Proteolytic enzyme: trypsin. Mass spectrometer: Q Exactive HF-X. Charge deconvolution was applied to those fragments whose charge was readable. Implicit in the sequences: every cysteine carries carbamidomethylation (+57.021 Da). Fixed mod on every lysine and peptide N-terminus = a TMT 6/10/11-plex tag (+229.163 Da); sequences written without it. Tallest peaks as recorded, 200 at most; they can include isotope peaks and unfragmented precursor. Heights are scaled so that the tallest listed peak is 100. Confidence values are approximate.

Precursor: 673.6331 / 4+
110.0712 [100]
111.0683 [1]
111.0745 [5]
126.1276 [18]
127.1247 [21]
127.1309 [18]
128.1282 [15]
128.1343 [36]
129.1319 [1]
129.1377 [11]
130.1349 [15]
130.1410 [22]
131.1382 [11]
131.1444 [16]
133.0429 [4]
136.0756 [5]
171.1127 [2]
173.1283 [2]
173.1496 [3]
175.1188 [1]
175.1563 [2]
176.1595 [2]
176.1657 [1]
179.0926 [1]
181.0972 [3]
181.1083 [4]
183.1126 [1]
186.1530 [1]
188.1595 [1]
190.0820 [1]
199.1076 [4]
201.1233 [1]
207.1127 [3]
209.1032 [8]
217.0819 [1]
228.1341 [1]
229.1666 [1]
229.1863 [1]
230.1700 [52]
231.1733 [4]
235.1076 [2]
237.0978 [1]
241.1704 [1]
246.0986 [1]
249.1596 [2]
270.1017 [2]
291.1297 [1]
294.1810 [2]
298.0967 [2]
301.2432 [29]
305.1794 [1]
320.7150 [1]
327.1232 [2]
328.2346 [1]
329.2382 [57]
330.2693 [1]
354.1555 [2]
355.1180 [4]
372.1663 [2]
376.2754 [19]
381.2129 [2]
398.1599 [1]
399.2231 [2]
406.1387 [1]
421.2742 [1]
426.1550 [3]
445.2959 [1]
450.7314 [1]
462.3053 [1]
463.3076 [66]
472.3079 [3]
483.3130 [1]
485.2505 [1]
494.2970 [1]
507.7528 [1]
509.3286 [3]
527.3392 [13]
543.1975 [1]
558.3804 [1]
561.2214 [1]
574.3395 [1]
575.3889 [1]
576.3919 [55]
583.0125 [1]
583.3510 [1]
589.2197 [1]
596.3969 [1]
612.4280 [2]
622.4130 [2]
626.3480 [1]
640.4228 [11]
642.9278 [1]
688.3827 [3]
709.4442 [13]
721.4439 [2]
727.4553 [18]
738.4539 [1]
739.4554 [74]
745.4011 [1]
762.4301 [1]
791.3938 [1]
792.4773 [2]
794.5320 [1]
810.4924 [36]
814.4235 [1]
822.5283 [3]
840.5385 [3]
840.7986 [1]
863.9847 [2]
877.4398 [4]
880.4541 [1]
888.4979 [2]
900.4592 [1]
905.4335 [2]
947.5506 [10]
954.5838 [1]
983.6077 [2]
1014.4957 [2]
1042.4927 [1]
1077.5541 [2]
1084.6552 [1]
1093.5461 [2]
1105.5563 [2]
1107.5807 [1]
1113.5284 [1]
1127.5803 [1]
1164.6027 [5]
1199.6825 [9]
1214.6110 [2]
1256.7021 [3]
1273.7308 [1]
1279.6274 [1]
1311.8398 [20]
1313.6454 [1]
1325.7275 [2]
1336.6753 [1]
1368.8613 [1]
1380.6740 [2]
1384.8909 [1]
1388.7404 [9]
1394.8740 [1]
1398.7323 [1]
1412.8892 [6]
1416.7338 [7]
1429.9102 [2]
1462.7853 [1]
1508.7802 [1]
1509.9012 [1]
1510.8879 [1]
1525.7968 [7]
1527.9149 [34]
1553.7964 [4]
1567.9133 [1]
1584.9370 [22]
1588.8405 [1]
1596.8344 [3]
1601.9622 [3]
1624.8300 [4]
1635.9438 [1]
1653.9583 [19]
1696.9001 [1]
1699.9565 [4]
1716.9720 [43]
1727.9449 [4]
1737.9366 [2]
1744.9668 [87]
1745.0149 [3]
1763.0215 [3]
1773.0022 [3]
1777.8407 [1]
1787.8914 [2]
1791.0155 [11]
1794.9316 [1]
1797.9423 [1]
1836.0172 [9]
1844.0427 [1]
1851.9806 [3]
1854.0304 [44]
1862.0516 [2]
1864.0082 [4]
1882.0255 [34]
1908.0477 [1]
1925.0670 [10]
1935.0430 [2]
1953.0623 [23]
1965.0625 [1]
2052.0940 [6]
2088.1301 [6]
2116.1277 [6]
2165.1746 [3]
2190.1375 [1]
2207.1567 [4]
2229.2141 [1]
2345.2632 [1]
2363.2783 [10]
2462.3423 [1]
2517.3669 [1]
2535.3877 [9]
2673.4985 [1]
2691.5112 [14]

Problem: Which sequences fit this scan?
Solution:
#1 VPTISINKTDGCHAYLSK (0.99)

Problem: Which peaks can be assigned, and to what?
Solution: 110.0712 immonium H; 111.0745 immonium H isotope; 126.1276 reporter; 127.1247 reporter; 127.1309 reporter; 128.1282 reporter; 128.1343 reporter; 129.1319 reporter; 129.1377 reporter; 130.1349 reporter; 130.1410 reporter; 131.1382 reporter; 131.1444 reporter; 133.0429 immonium C(cam); 136.0756 immonium Y; 171.1127 int. PT-CO; 173.1283 int. IS-CO; 181.0972 int. PT-H2O; 181.1083 int. HA-CO; 183.1126 int. IS-H2O; 199.1076 int. PT; 201.1233 int. IS; 207.1127 int. AY-CO; 209.1032 int. HA; 217.0819 int. TD; 228.1341 int. IN; 230.1700 cleaved tag; 231.1733 cleaved tag isotope; 235.1076 int. AY; 270.1017 int. CH-CO; 298.0967 int. CH; 301.2432 a(1)+; 329.2382 b(1)+; 355.1180 int. GCH; 372.1663 int. HAY; 376.2754 y(1)+; 399.2231 int. PTIS; 426.1550 int. GCHA; 445.2959 y(2)-H2O+; 463.3076 y(2)+; 472.3079 int. NK; 485.2505 int. HAYL; 509.3286 b(3)-H2O+; 527.3392 b(3)+; 558.3804 y(3)-H2O+; 574.3395 int. KTD; 576.3919 y(3)+; 612.4280 a(4)+; 622.4130 b(4)-H2O+; 626.3480 int. PTISIN; 640.4228 b(4)+; 688.3827 int. NKTD; 709.4442 b(5)-H2O+; 721.4439 y(4)-H2O+; 727.4553 b(5)+; 739.4554 y(4)+; 792.4773 y(5)-H2O+; 810.4924 y(5)+; 822.5283 b(6)-H2O+; 840.5385 b(6)+; 863.9847 b(12)-H2O++; 947.5506 y(6)+; 954.5838 b(7)+; 1107.5807 y(7)+; 1164.6027 y(8)+; 1279.6274 y(9)+; 1311.8398 b(8)+; 1380.6740 y(10)+; 1384.8909 a(9)+; 1394.8740 b(9)-H2O+; 1412.8892 b(9)+; 1509.9012 b(10)-H2O+; 1527.9149 b(10)+; 1567.9133 b(11)-NH3+; 1584.9370 b(11)+; 1716.9720 a(12)+; 1727.9449 b(12)-NH3+; 1737.9366 y(11)+; 1744.9668 b(12)+; 1851.9806 y(12)+; 1854.0304 a(13)+; 1864.0082 b(13)-H2O+; 1882.0255 b(13)+; 1925.0670 a(14)+; 1935.0430 b(14)-H2O+; 1953.0623 b(14)+; 1965.0625 y(13)+; 2052.0940 y(14)+; 2088.1301 a(15)+; 2116.1277 b(15)+; 2165.1746 y(15)+; 2229.2141 b(16)+; 2345.2632 y(17)-H2O+; 2363.2783 y(17)+; 2691.5112 precursor+

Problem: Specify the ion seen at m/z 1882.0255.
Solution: At m/z 1882.0255: b(13)+, corresponding to the first 13 residues (VPTISINKTDGCH), charge 1+.

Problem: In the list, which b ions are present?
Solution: b1, b3, b4, b5, b6, b7, b8, b9, b10, b11, b12, b13, b14, b15 and b16.

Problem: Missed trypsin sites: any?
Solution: 1 (after K8).

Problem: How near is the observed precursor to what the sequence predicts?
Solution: The mass error is 0.0 ppm, as the calculated m/z is 673.6331.